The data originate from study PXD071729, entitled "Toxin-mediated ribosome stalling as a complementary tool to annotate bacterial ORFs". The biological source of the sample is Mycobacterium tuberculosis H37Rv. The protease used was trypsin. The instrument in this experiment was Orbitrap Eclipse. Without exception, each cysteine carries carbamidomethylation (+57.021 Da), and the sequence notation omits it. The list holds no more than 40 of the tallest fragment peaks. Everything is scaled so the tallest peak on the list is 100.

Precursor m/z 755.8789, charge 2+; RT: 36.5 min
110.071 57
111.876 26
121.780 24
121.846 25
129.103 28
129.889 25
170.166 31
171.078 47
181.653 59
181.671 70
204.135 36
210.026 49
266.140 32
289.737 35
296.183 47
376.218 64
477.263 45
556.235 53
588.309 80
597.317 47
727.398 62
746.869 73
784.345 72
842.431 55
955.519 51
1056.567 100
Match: STEHTIDIHTTAGK
Posterior probability: 99%
Alternatives: none close
Molecular formula: C63H103N19O24; Monoisotopic mass: 1509.7423 Da; Error: +0.6 ppm; Share of listed intensity explained: 63%; Backbone bonds with an ion: 8 of 13; Taxon: Mycobacterium tuberculosis; Residues whose order the peaks leave open: S1-E3, I8-H9, T11-A12, G13-K14
Annotation:
H immonium 110.071
y_1-H2O 129.103
b_2-H2O 171.078
y_2 204.135
y_4 376.218
y_5 477.263
b_5 556.235
y_11-H2O^2 588.309
y_11^2 597.317
prec-H2O^2 746.869
b_7 784.345
y_8 842.431
y_9 955.519
y_10 1056.567